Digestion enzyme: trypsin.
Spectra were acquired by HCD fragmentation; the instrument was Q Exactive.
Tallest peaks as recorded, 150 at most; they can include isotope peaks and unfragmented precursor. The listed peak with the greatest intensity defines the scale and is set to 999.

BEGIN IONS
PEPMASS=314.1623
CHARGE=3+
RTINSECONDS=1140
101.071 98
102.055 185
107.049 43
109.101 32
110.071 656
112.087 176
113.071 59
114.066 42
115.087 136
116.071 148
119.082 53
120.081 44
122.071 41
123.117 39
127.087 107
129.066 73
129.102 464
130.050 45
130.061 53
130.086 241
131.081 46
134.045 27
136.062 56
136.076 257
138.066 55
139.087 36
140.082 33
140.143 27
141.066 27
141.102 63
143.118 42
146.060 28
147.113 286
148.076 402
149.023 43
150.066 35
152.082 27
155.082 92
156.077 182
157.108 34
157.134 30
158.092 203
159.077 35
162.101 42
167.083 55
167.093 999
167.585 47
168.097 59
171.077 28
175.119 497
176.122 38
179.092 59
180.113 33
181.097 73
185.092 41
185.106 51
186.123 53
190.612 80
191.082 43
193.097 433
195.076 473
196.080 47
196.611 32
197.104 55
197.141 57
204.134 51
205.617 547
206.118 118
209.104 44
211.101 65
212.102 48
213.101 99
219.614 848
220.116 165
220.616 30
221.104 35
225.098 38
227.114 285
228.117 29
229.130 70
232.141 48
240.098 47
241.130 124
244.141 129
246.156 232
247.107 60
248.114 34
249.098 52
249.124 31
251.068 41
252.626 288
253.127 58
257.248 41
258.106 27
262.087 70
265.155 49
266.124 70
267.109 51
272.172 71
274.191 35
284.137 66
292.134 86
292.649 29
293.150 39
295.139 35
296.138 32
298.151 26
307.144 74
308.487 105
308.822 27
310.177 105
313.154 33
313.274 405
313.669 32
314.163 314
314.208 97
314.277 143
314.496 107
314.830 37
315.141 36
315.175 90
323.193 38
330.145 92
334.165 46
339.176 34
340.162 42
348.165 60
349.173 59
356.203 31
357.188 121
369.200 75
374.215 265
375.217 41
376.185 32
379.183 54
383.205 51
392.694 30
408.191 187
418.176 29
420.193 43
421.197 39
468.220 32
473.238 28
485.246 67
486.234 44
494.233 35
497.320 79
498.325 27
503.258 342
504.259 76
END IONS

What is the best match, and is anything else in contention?
SRH[Carbamidomethyl]EQAR
P(correct): 90%

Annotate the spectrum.
m/z 175.119: y(1)
m/z 246.156: y(2)
m/z 374.215: y(3)
m/z 503.258: y(4)
m/z 349.173: y(5)^2
m/z 244.141: b(2)
m/z 219.614: b(3)^2
m/z 284.137: b(4)^2
m/z 348.165: b(5)^2
m/z 157.108: y(1)-18
m/z 158.092: y(1)-17
m/z 229.130: y(2)-17
m/z 356.203: y(3)-18
m/z 357.188: y(3)-17
m/z 485.246: y(4)-18
m/z 486.234: y(4)-17
m/z 227.114: b(2)-17
m/z 211.101: b(3)-17^2
m/z 308.487: precursor-17^3
m/z 314.163: precursor^3
m/z 101.071: Q immonium
m/z 102.055: E immonium
m/z 110.071: H immonium
m/z 112.087: R-17 immonium
m/z 176.122: y(1) isotope
m/z 220.116: b(3)^2 isotope
m/z 220.616: b(3)^2 2nd isotope
m/z 228.117: b(2)-17 isotope
m/z 308.822: precursor-17^3 isotope
m/z 314.496: precursor^3 isotope
m/z 314.830: precursor^3 2nd isotope
m/z 375.217: y(3) isotope
m/z 504.259: y(4) isotope